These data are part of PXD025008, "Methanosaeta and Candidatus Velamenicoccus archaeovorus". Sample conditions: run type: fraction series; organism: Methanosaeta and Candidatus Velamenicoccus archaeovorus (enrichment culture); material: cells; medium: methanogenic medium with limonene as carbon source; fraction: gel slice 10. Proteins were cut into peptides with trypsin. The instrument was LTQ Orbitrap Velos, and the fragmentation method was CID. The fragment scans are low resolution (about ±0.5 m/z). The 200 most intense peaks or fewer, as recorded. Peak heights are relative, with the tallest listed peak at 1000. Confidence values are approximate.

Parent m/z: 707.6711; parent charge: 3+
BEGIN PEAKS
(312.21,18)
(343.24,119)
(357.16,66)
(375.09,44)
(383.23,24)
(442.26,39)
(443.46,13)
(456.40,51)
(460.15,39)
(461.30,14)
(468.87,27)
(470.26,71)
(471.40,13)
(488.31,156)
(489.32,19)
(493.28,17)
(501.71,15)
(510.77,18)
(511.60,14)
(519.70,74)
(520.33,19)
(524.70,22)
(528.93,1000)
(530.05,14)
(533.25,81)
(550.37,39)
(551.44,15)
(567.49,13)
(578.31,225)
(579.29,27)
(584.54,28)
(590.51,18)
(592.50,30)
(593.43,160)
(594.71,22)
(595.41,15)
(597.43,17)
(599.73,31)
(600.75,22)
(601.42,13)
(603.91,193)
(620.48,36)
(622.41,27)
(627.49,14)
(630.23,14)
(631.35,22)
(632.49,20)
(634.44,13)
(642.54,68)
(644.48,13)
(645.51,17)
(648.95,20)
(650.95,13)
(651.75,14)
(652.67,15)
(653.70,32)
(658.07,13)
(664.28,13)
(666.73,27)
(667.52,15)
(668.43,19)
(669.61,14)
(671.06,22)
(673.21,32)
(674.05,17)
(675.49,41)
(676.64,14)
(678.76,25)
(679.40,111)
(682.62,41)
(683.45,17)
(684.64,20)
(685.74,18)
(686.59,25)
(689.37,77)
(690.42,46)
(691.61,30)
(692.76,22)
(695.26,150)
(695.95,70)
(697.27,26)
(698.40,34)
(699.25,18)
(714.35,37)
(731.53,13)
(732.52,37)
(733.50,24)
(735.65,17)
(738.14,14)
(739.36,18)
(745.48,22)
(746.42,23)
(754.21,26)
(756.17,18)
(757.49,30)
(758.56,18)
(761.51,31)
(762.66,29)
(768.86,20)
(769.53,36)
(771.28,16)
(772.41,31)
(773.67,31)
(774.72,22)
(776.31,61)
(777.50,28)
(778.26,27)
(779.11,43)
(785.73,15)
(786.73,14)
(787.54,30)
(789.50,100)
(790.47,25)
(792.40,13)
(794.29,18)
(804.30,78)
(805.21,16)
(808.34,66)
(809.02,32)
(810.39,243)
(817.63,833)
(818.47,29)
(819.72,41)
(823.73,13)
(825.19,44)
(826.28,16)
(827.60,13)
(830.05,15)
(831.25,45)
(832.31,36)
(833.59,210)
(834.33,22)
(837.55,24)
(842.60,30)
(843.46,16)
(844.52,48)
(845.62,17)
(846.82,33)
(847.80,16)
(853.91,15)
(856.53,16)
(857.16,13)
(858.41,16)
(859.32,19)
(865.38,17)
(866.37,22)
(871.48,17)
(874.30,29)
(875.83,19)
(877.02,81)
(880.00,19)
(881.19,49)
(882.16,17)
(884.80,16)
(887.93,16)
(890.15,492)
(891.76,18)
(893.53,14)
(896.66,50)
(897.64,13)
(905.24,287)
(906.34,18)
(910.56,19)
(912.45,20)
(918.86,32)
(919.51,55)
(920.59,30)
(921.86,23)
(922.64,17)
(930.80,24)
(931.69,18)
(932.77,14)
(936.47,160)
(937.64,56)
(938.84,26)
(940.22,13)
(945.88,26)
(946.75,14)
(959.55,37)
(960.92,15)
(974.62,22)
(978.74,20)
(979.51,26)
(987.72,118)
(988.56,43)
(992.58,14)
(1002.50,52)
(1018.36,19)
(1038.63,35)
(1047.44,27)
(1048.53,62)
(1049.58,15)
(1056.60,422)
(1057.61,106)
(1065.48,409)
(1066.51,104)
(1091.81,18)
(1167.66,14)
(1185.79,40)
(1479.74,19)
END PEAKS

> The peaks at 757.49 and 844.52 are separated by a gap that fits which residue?
The gap equals 87.03 and corresponds to serine (S), which has a residue mass of 87.03.

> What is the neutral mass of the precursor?
Taking the proton mass 1.00728 off the m/z and then multiplying by 3 gives 2119.991 Da.

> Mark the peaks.
ion	m/z
y9++	528.93
y14++	817.63
b15++	890.15
y9	1056.60
b9	1065.48
b14++	833.59
y10++	593.43
b8	936.47
b4	488.31
y12++	695.26
y3	343.24
y17-H2O++ or b17++	987.72
y9 13C	1057.61
b9 13C	1066.51
b7	789.50
b9++	533.25
b4-H2O	470.26
b3-H2O	357.16
b8 13C	937.64
y4	456.40
y7	844.52
b3	375.09
b6-H2O	714.35
y8	959.55
b7-NH3	772.41
y6	757.49
b7 13C	790.47
b4 13C	489.32
y6 13C	758.56
y7 13C	845.62
b4-H2O 13C	471.40

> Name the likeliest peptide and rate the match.
EMNLPFGFEPDSDWLPVK
Estimated confidence: confident

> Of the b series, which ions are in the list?
b3, b4, b7, b8, b9, b14 and b15.

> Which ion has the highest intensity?
Assignment for m/z 528.93: y9++, i.e. the last 9 residues (PDSDWLPVK), charge 2+.

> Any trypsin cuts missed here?
No site was missed.